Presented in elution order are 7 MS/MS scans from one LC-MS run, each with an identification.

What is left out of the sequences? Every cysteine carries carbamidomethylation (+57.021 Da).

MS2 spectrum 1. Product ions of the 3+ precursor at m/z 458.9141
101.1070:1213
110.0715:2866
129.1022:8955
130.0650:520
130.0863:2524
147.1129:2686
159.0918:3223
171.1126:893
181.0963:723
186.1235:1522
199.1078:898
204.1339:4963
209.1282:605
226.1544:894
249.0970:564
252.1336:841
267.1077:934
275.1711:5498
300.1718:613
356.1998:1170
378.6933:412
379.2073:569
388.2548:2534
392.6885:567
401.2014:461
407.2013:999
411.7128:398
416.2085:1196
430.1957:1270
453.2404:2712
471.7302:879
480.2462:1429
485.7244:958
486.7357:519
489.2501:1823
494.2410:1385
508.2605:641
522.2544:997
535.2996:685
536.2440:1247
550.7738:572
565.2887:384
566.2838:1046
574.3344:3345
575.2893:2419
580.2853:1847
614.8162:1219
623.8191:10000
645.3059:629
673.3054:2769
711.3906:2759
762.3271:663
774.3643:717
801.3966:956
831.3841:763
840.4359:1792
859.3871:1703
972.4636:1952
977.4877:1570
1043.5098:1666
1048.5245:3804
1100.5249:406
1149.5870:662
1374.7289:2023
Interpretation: KPTAHEHWLAGK, 99%
Peak annotations: 101.1070 (a1), 110.0715 (H immonium), 129.1022 (y1-H2O), 130.0863 (y1-NH3), 147.1129 (y1), 159.0918 (W immonium), 171.1126 (internal-PT-CO), 181.0963 (internal-PT-H2O), 186.1235 (y2-H2O), 199.1078 (internal-PT), 204.1339 (y2), 209.1282 (b2-NH3), 226.1544 (b2), 249.0970 (internal-HE-H2O), 267.1077 (internal-HE), 275.1711 (y3), 300.1718 (internal-WL), 356.1998 (y6(2+)), 388.2548 (y4), 392.6885 (b7-NH3(2+)), 401.2014 (b7(2+)), 407.2013 (internal-PTAH), 411.7128 (y7-H2O(2+)), 453.2404 (precursor-NH3(3+)), 480.2462 (y8-H2O(2+)), 485.7244 (b8-NH3(2+)), 489.2501 (y8(2+)), 494.2410 (b8(2+)), 535.2996 (b5), 536.2440 (internal-PTAHE), 566.2838 (y10-H2O(2+)), 574.3344 (y5), 575.2893 (y10(2+)), 614.8162 (b11(2+)), 623.8191 (y11(2+)), 673.3054 (internal-PTAHEH), 711.3906 (y6), 801.3966 (b7), 840.4359 (y7), 977.4877 (y8), 1048.5245 (y9), 1149.5870 (y10), 1374.7289 (precursor)

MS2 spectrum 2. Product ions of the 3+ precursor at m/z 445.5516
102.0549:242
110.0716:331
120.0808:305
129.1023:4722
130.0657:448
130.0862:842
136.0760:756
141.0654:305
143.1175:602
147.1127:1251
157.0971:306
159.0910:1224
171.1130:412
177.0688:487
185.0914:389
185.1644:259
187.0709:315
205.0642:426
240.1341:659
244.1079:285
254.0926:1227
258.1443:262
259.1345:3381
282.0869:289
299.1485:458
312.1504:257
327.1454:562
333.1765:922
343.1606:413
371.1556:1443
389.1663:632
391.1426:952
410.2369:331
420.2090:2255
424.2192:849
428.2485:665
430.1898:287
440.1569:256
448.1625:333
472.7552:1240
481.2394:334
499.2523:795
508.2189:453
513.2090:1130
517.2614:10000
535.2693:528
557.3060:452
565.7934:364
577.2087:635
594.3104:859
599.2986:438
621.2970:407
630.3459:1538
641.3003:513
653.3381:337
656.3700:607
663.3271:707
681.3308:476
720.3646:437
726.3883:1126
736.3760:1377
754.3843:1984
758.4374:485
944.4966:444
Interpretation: M[Oxidation]GWGEKLPSGEK, 99%
Peak annotations: 102.0549 (E immonium), 129.1023 (y1-H2O), 130.0657 (y2-NH3(2+)), 130.0862 (y1-NH3), 141.0654 (b2-CH4SO), 147.1127 (y1), 157.0971 (internal-PS-CO), 159.0910 (W immonium), 177.0688 (a2), 185.0914 (internal-PS), 187.0709 (internal-GE), 205.0642 (b2), 244.1079 (internal-GW), 258.1443 (y2-H2O), 259.1345 (y5(2+)), 327.1454 (b3-CH4SO), 333.1765 (y3), 371.1556 (internal-PSGE), 391.1426 (b3), 420.2090 (y4), 424.2192 (precursor-CH4SO(3+)), 428.2485 (internal-GEKL), 448.1625 (b4), 472.7552 (y9(2+)), 499.2523 (y5-H2O), 513.2090 (b5-CH4SO), 517.2614 (y5), 565.7934 (y10(2+)), 577.2087 (b5), 594.3104 (y11(2+)), 630.3459 (y6), 641.3003 (b6-CH4SO), 754.3843 (b7-CH4SO), 758.4374 (y7), 944.4966 (y9)

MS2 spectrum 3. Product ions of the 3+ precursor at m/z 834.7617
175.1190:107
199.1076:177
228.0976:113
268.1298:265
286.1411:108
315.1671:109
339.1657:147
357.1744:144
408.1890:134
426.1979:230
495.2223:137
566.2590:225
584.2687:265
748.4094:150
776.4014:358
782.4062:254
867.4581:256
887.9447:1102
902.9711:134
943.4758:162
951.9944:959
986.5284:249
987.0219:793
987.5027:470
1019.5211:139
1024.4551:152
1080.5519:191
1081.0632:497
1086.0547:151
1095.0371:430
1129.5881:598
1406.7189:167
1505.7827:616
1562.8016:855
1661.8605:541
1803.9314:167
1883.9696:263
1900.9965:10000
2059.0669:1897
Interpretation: ASSPTSAPAAVGVSSGRPSSPPPPGGAR, 90%
Peak annotations: 175.1190 (y1), 199.1076 (internal-PT), 228.0976 (b3-H2O), 268.1298 (internal-SPT-H2O), 286.1411 (internal-SPT), 357.1744 (internal-PTSA), 426.1979 (b5-H2O), 584.2687 (b7-H2O), 748.4094 (y8), 782.4062 (b18-NH3(2+)), 986.5284 (y22(2+)), 1019.5211 (y11), 1080.5519 (y24(2+)), 1406.7189 (y15), 1505.7827 (y16), 1562.8016 (y17), 1661.8605 (y18), 1803.9314 (y20), 1883.9696 (y21-NH3), 1900.9965 (y21), 2059.0669 (y23)

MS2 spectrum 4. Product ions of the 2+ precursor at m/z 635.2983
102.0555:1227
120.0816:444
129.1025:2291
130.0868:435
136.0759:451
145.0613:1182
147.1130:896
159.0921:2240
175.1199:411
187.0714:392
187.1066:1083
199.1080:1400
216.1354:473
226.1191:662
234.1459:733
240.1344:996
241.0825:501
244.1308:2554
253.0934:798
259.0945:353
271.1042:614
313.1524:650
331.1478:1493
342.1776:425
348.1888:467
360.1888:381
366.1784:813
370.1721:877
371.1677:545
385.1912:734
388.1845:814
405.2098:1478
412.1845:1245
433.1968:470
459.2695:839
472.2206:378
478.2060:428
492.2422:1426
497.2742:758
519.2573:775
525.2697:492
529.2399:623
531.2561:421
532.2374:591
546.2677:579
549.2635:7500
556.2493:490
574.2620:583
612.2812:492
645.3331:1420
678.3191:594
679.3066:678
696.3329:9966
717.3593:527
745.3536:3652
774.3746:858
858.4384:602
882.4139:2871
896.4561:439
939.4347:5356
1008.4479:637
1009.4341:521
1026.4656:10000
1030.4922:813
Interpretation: SGVSGWFGSGNSK, 99%
Peak annotations: 120.0816 (F immonium), 129.1025 (y1-H2O), 130.0868 (y1-NH3), 145.0613 (b2), 147.1130 (y1), 159.0921 (W immonium), 187.1066 (internal-VS), 216.1354 (a3), 226.1191 (b3-H2O), 234.1459 (y2), 244.1308 (b3), 313.1524 (b4-H2O), 348.1888 (y3), 360.1888 (a5), 370.1721 (b5-H2O), 388.1845 (b5), 405.2098 (y4), 433.1968 (y8-NH3(2+)), 478.2060 (internal-SGWF), 492.2422 (y5), 531.2561 (y6-H2O), 532.2374 (y6-NH3), 546.2677 (a6), 549.2635 (y6), 556.2493 (b6-H2O), 574.2620 (b6), 678.3191 (y7-H2O), 679.3066 (y7-NH3), 696.3329 (y7), 882.4139 (y8), 939.4347 (y9), 1008.4479 (y10-H2O), 1009.4341 (y10-NH3), 1026.4656 (y10)
Another precursor seems to contribute: DHLYTLEEEEGEGVQR/3 at m/z 635.30, with 175.1199 (y1), 253.0934 (b2), 366.1784 (b3), 459.2695 (y4), 529.2399 (b4), 645.3331 (y6), 774.3746 (y7)

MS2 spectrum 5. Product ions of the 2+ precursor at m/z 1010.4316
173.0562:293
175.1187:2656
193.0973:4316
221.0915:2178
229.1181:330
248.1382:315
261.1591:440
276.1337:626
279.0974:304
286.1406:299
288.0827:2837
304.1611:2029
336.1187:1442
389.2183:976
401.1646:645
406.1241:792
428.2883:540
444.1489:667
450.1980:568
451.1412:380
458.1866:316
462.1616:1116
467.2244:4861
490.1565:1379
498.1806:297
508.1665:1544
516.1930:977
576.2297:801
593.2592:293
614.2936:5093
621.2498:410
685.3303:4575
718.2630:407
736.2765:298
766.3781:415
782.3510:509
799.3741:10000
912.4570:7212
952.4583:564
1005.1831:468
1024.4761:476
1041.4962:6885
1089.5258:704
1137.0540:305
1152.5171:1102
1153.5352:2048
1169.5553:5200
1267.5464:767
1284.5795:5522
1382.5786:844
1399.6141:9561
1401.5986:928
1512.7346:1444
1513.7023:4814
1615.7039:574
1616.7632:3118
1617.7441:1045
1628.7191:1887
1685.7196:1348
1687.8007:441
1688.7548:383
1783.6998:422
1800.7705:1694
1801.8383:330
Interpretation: GYDGDLDDQEINAFYER, 99%
Peak annotations: 173.0562 (internal-DG), 175.1187 (y1), 193.0973 (a2), 221.0915 (b2), 229.1181 (internal-DL), 279.0974 (internal-YD), 286.1406 (internal-GDL), 288.0827 (internal-DGD), 304.1611 (y2), 336.1187 (b3), 401.1646 (internal-DGDL), 450.1980 (y3-NH3), 467.2244 (y3), 490.1565 (b5-H2O), 508.1665 (b5), 593.2592 (a6), 614.2936 (y4), 621.2498 (b6), 685.3303 (y5), 718.2630 (b7-H2O), 736.2765 (b7), 782.3510 (y6-NH3), 799.3741 (y6), 912.4570 (y7), 1024.4761 (y8-NH3), 1041.4962 (y8), 1169.5553 (y9), 1267.5464 (y10-NH3), 1284.5795 (y10), 1382.5786 (y11-NH3), 1399.6141 (y11)
Another precursor seems to contribute: QFIIQKEDLLLAPADKDHWYGGVQSR/3 at m/z 1009.86, with 276.1337 (b2), 389.2183 (b3), 766.3781 (y7), 952.4583 (y8), 1089.5258 (y9)

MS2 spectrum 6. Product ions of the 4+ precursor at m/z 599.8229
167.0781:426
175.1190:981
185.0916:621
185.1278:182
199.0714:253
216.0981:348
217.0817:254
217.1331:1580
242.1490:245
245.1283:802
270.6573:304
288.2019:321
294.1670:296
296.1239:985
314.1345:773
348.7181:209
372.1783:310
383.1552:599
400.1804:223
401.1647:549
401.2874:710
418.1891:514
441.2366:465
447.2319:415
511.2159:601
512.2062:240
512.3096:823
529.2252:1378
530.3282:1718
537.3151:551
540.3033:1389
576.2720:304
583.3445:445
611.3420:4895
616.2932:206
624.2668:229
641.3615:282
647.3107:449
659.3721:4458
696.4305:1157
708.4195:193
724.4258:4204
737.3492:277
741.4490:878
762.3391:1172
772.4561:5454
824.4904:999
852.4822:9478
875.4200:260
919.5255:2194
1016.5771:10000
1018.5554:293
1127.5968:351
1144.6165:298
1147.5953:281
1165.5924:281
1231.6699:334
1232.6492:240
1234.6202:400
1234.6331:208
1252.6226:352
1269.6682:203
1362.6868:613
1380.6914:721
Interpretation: RHFVALQPSESQPFIEEIIR, 99%
Peak annotations: 175.1190 (y1), 185.0916 (internal-PS), 185.1278 (internal-AL), 199.0714 (internal-SE-H2O), 216.0981 (internal-SQ), 217.0817 (internal-SE), 217.1331 (internal-PF-CO), 242.1490 (b6(3+)), 245.1283 (internal-PF), 270.6573 (b4(2+)), 288.2019 (y2), 294.1670 (b2), 296.1239 (internal-PSE-H2O), 314.1345 (internal-PSE), 372.1783 (internal-IEE), 401.1647 (internal-PSES), 401.2874 (y3), 441.2366 (b3), 512.3096 (a4), 529.2252 (internal-PSESQ), 530.3282 (y4), 540.3033 (b4), 583.3445 (a5), 611.3420 (b5), 616.2932 (internal-PFIEE), 641.3615 (y5-H2O), 659.3721 (y5), 696.4305 (a6), 724.4258 (b6), 772.4561 (y6), 824.4904 (a7), 852.4822 (b7), 919.5255 (y7), 1016.5771 (y8), 1018.5554 (b9-H2O), 1127.5968 (y9-NH3), 1147.5953 (b10-H2O), 1231.6699 (y10), 1234.6331 (b11-H2O), 1362.6868 (b12-H2O), 1380.6914 (b12)
Another precursor seems to contribute: IM[Oxidation]AEYIWIDAEGNTR/3 at m/z 599.95, with 447.2319 (y4), 576.2720 (y5), 624.2668 (b5), 647.3107 (y6), 737.3492 (b6), 762.3391 (y7), 875.4200 (y8)

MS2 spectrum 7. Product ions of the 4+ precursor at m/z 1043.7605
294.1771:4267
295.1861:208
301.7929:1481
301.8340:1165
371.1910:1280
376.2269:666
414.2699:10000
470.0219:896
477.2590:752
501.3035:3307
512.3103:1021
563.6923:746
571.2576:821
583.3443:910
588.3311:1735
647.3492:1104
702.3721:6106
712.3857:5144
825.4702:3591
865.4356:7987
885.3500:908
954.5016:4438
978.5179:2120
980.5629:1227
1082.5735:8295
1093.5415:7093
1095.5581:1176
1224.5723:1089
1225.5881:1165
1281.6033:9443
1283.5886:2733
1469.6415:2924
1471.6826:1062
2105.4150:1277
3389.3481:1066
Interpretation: VLLGEAEIEQPITAYIFTGQGSQEQGMGMDLYNSSPVAK, 90%
Peak annotations: 371.1910 (internal-IEQ), 414.2699 (y4), 501.3035 (y5), 512.3103 (b5), 583.3443 (b6), 588.3311 (y6), 702.3721 (y7), 712.3857 (b7), 825.4702 (b8), 865.4356 (y8), 954.5016 (b9), 978.5179 (y9), 1082.5735 (b10), 1093.5415 (y10), 1224.5723 (y11), 1281.6033 (y12), 1469.6415 (y14)

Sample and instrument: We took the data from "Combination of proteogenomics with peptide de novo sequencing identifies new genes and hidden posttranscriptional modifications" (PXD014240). Organism: Sordaria macrospora. Sample details: strain: R19027 (wild type); genotype: wild type; genome: PRJNA391581; material: mycelium; time: 7 days; medium: BMM liquid medium; method: trypsin digestion, pH 8. Protease: trypsin.